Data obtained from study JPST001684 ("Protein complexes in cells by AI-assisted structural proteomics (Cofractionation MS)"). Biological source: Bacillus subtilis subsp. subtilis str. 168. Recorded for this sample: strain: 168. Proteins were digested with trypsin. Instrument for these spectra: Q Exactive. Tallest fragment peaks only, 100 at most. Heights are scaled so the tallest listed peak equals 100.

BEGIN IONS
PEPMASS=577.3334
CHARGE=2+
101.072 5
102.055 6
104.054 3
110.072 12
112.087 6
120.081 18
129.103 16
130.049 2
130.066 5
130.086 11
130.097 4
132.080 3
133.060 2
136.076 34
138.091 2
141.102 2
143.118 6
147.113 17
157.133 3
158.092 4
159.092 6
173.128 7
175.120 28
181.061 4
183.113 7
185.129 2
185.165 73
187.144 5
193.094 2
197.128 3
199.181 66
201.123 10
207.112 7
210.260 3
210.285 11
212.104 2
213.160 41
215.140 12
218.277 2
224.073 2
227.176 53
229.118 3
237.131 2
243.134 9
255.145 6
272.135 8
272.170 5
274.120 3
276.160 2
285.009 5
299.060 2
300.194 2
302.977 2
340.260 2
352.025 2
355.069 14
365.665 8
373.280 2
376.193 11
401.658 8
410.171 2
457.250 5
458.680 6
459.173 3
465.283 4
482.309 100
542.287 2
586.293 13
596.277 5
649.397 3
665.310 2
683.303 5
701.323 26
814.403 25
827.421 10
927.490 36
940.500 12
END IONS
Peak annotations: 175.120 -> y1; 272.170 -> y2; 457.250 -> y4; 586.293 -> y5; 701.323 -> y6; 814.403 -> y7; 927.490 -> y8; 227.176 -> b2; 340.260 -> b3; 158.092 -> y1-NH3; 255.145 -> y2-NH3; 683.303 -> y6-H2O; 199.181 -> a2; 102.055 -> immonium E; 112.087 -> immonium R-NH3
Proposed peptides:
1. LIIIDEANPR [0.99]
Molecular formula: C51H88N14O16
Precursor error: +1.7 ppm
Bonds covered: 7 of 9
Neutral mass: 1152.652 Da